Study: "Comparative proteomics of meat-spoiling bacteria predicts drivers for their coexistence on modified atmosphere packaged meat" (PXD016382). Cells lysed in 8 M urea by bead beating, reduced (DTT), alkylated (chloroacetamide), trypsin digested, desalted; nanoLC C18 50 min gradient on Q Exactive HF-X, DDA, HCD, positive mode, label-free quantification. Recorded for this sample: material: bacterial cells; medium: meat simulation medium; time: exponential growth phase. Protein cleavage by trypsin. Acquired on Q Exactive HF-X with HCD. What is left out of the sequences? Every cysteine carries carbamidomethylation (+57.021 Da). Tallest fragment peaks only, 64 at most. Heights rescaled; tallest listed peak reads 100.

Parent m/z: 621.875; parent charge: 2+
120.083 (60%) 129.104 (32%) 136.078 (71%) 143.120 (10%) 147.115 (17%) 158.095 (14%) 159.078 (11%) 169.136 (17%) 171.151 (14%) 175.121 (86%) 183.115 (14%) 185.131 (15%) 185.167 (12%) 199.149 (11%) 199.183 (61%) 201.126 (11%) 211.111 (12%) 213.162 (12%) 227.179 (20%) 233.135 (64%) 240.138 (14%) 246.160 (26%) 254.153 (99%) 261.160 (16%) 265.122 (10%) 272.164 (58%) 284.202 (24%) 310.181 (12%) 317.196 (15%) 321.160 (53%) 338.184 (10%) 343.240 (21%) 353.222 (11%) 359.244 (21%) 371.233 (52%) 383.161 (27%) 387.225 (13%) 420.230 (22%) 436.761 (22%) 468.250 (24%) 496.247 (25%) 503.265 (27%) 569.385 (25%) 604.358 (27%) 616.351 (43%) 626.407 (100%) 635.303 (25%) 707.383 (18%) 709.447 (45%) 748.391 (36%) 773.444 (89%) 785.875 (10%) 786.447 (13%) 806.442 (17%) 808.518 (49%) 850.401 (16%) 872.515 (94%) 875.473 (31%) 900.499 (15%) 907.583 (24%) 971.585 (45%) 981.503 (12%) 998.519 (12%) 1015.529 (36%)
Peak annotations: y(1) 175.121, y(2) 246.160, y(3) 359.244, y(5) 569.385, y(6) 626.407, y(7) 773.444, y(7)(2+) 387.225, y(8) 872.515, y(8)(2+) 436.761, y(9) 971.585, b(2) 159.078, b(3) 272.164, b(4) 371.233, y(1)-NH3 158.095, y(7)-CH4SO 709.447, y(8)-CH4SO 808.518, y(9)-CH4SO 907.583, b(3)-H2O 254.153, b(4)-H2O 353.222, a(4) 343.240
Top candidate: ASIVVM[Oxidation]GPLLAR, probability 99%
PTMs: oxidation on M6; Molecular formula: C55H99N15O15S; Calculated mass: 1241.7166 Da; Bond coverage: 9 of 11; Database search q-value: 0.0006; Precursor neutral mass: 1241.735 Da; Residues whose order the peaks leave open: A1-S2, P8-L9
Probable co-eluting peptide: LLDNGLLADAAR, 2+, precursor 621.35. Ions: b(2) 227.179, y(3) 317.196, y(5) 503.265, y(6) 616.351, y(9) 900.499, y(10) 1015.529